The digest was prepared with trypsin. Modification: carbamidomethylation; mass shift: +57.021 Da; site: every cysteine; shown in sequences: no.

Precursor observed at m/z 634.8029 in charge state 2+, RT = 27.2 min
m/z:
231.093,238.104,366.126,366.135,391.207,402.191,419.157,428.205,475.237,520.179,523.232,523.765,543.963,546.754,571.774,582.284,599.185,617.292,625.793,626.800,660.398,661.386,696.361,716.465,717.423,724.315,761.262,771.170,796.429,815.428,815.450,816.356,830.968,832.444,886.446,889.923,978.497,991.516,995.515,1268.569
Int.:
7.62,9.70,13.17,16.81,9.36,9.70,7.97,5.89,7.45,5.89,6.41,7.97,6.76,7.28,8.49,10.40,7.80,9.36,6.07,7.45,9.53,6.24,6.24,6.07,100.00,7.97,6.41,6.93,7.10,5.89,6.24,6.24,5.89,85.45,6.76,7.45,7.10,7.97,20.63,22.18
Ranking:
- DASYDGSTIIAR	0.90
Error: -10.4 ppm | Bonds covered: 4 of 11 | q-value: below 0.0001 | Order not shown by the fragments: D1-S3, S7-R12
Marked peaks: 660.40 y6, 717.42 y7, 832.44 y8, 995.52 y9, 815.43 y8-17, 978.50 y9-17, 419.16 b4-18, 625.79 precursor-18^2